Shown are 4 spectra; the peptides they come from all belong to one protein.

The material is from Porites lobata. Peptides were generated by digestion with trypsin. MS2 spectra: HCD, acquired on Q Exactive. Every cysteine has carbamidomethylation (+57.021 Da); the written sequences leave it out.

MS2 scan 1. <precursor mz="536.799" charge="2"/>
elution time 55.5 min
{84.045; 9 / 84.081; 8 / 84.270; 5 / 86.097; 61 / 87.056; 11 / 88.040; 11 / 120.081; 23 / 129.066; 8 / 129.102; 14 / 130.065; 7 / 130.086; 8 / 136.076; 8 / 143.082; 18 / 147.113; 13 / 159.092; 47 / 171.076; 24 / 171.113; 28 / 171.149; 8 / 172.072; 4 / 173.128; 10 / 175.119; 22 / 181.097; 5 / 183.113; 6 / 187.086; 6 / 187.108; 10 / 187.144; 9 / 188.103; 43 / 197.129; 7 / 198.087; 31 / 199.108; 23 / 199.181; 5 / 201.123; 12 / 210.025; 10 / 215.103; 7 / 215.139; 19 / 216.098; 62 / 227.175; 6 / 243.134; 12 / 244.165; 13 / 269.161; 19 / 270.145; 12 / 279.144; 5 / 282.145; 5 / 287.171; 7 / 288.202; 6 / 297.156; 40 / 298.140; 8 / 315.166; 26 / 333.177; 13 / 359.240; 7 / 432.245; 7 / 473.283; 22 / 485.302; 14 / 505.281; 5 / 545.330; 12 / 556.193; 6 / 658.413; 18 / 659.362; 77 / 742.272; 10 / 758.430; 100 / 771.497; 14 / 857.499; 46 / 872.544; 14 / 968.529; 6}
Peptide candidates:
* NTVVWNALR, confident
Peaks accounted for: 175.12 -> y1; 288.20 -> y2; 359.24 -> y3; 473.28 -> y4; 659.36 -> y5; 758.43 -> y6; 857.50 -> y7; 216.10 -> b2; 315.17 -> b3; 198.09 -> b2-H2O; 297.16 -> b3-H2O; 298.14 -> b3-NH3; 87.06 -> a1; 188.10 -> a2; 287.17 -> a3; 173.13 -> internal TV-CO; 183.11 -> internal TV-H2O; 201.12 -> internal TV; 86.10 -> immonium L/I; 159.09 -> immonium W

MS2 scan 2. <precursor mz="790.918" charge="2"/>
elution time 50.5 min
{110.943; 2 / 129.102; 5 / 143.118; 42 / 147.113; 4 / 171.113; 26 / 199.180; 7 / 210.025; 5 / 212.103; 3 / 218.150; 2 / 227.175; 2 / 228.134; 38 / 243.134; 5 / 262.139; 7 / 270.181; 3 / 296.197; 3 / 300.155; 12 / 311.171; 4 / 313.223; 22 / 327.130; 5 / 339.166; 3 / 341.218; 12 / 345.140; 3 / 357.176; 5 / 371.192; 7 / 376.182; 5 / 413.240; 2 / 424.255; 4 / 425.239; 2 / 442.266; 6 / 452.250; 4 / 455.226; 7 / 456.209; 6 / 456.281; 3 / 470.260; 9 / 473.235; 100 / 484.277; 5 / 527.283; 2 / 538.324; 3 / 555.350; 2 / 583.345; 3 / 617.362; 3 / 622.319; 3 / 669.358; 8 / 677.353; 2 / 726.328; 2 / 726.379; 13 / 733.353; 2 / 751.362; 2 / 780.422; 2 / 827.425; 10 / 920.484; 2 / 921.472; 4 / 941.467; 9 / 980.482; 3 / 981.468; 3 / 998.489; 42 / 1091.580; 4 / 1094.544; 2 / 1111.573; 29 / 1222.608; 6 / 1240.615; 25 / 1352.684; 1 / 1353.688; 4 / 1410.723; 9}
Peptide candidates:
* AVGIELGNTGPVPNDK, confident
Peaks accounted for: 147.11 -> y1; 262.14 -> y2; 376.18 -> y3; 473.24 -> y4; 669.36 -> y6; 726.38 -> y7; 827.43 -> y8; 941.47 -> y9; 998.49 -> y10; 1111.57 -> y11; 1240.62 -> y12; 1353.69 -> y13; 677.35 -> y13++; 1410.72 -> y14; 171.11 -> b2; 228.13 -> b3; 341.22 -> b4; 470.26 -> b5; 583.35 -> b6; 129.10 -> y1-H2O; 455.23 -> y4-H2O; 456.21 -> y4-NH3; 980.48 -> y10-H2O; 981.47 -> y10-NH3; 1094.54 -> y11-NH3; 1222.61 -> y12-H2O; 452.25 -> b5-H2O; 1091.58 -> b12-NH3; 143.12 -> a2; 313.22 -> a4; 442.27 -> a5; 555.35 -> a6; 212.10 -> internal PN; 243.13 -> internal IE; 270.18 -> internal VGI; 300.16 -> internal GIE; 311.17 -> internal VPN; 327.13 -> internal PND; 413.24 -> internal GIEL

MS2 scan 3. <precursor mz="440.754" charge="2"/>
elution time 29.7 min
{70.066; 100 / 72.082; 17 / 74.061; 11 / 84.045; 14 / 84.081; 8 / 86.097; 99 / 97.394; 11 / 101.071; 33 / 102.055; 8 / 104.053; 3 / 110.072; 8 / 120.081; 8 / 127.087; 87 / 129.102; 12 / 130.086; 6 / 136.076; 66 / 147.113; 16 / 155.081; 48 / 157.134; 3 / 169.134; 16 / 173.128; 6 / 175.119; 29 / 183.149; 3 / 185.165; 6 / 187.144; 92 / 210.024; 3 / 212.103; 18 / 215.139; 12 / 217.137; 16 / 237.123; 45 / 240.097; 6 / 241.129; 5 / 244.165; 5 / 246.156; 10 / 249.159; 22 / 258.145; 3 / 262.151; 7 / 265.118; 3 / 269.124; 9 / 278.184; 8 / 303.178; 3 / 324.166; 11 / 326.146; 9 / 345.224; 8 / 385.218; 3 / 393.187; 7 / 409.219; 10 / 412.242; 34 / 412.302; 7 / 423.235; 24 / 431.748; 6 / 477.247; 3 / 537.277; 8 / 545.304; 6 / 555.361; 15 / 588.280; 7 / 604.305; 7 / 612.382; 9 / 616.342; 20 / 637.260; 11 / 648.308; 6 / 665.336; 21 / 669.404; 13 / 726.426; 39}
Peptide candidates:
* GPGGGPLVAR, confident
Peaks accounted for: 175.12 -> y1; 246.16 -> y2; 345.22 -> y3; 555.36 -> y5; 278.18 -> y5++; 612.38 -> y6; 669.40 -> y7; 726.43 -> y8; 412.24 -> y9++; 155.08 -> b2; 212.10 -> b3; 269.12 -> b4; 326.15 -> b5; 127.09 -> a2; 241.13 -> a4; 431.75 -> prec-H2O++; 70.07 -> immonium P; 72.08 -> immonium V; 86.10 -> immonium L/I

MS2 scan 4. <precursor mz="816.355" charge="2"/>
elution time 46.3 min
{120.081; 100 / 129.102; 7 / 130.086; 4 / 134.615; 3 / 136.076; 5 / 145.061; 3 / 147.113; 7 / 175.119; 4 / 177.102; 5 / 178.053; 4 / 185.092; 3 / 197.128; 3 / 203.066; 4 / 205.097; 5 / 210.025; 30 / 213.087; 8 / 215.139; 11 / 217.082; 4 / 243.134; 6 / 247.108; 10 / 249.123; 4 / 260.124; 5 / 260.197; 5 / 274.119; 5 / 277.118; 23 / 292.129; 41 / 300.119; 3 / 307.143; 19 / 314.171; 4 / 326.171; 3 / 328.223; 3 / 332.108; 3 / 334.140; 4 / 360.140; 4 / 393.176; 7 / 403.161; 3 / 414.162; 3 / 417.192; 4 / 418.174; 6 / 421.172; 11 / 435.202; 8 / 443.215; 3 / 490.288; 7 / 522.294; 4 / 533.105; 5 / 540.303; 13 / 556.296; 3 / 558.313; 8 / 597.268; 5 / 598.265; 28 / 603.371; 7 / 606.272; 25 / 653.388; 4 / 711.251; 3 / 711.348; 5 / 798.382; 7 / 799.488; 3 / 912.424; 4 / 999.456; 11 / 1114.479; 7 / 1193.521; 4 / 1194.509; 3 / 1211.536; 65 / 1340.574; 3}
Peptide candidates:
* SGFEPDSNSIYQCK, confident
Peaks accounted for: 147.11 -> y1; 307.14 -> y2; 435.20 -> y3; 598.27 -> y4; 711.35 -> y5; 798.38 -> y6; 912.42 -> y7; 999.46 -> y8; 1114.48 -> y9; 1211.54 -> y10; 606.27 -> y10++; 1340.57 -> y11; 145.06 -> b2; 292.13 -> b3; 421.17 -> b4; 129.10 -> y1-H2O; 130.09 -> y1-NH3; 417.19 -> y3-H2O; 418.17 -> y3-NH3; 1193.52 -> y10-H2O; 1194.51 -> y10-NH3; 597.27 -> y10-H2O++; 274.12 -> b3-H2O; 403.16 -> b4-H2O; 393.18 -> a4; 177.10 -> internal GF-CO; 185.09 -> internal PD-CO; 203.07 -> internal DS; 205.10 -> internal GF; 213.09 -> internal PD; 249.12 -> internal FE-CO; 277.12 -> internal FE; 300.12 -> internal PDS; 334.14 -> internal GFE; 414.16 -> internal PDSN; 120.08 -> immonium F; 136.08 -> immonium Y

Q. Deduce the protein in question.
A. Uncharacterized protein (PLOB_00021375, A0ABN8NM82).

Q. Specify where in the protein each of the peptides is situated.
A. AVGIELGNTGPVPNDK (75-90), NTVVWNALR (195-203), GPGGGPLVAR (204-213), SGFEPDSNSIYQCK (506-519).

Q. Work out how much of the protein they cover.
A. That is 49 of 1261 residues, so 4%.